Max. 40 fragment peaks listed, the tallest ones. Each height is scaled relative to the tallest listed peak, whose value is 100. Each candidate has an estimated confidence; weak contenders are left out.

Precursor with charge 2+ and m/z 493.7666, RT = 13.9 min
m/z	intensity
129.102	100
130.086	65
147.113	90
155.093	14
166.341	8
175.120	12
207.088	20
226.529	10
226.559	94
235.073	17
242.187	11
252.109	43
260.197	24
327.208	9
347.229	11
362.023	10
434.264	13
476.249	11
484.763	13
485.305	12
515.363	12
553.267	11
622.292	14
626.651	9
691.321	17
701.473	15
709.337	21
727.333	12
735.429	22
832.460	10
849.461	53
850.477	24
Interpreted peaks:
147.113: y1 +K
260.197: y2 +L
347.229: y3 +S
434.264: y4 +S
735.429: y7 +STL
849.461: y8 +N
252.109: b2 +HN
553.267: b5 +STL
727.333: b7 +SS
129.102: y1-H2O
130.086: y1-NH3
242.187: y2-H2O
622.292: b6-H2O
709.337: b7-H2O
484.763: p-H2O^2
Plausible peptides:
- HNSTLSSLK 0.99
Modifications: none; Molecular formula: C41H71N13O15; Theoretical neutral mass: 985.5193 Da; Share of listed intensity explained: 62%; Source protein: Phenylalanine--tRNA ligase beta subunit (FOMPIDRAFT_1026498, S8DIW7); Location: 565-573; Measured neutral mass: 985.519 Da; Order taken from the database: S3-L5

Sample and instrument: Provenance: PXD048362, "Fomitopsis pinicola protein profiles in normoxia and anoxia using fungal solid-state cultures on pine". The sample was obtained from Fomitopsis pinicola. The sample was digested using trypsin. The spectra were recorded on Orbitrap Exploris 480.